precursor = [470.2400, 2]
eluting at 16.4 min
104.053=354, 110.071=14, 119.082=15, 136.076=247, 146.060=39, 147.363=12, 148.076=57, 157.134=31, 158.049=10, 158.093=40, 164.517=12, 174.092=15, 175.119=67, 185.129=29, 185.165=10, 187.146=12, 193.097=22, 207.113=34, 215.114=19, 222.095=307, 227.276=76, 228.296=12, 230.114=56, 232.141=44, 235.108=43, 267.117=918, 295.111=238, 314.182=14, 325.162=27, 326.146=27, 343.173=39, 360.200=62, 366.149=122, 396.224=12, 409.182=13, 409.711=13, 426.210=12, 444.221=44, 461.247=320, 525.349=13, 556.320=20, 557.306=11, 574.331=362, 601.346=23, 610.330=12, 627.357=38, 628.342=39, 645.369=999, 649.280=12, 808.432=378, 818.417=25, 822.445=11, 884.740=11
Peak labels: 175.119 y1, 232.141 y2, 360.200 y3, 461.247 y4, 574.331 y5, 645.369 y6, 808.432 y7, 295.111 b2, 366.149 b3, 158.093 y1-NH3, 215.114 y2-NH3, 343.173 y3-NH3, 444.221 y4-NH3, 556.320 y5-H2O, 557.306 y5-NH3, 627.357 y6-H2O, 628.342 y6-NH3, 314.182 y6-H2O++, 267.117 a2, 157.134 internal AL-CO, 185.129 internal AL, 207.113 internal YA-CO, 230.114 internal TQ, 235.108 internal YA, 104.053 immonium M, 136.076 immonium Y
Leading candidate: MYALTQGR
Est. probability: 99%
Molecular formula: C40H66N12O12S
Matched intensity: 85%
Bond coverage: 7 of 7
Measured neutral mass: 938.465 Da

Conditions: The sample was digested using trypsin. The spectra were recorded with HCD fragmentation.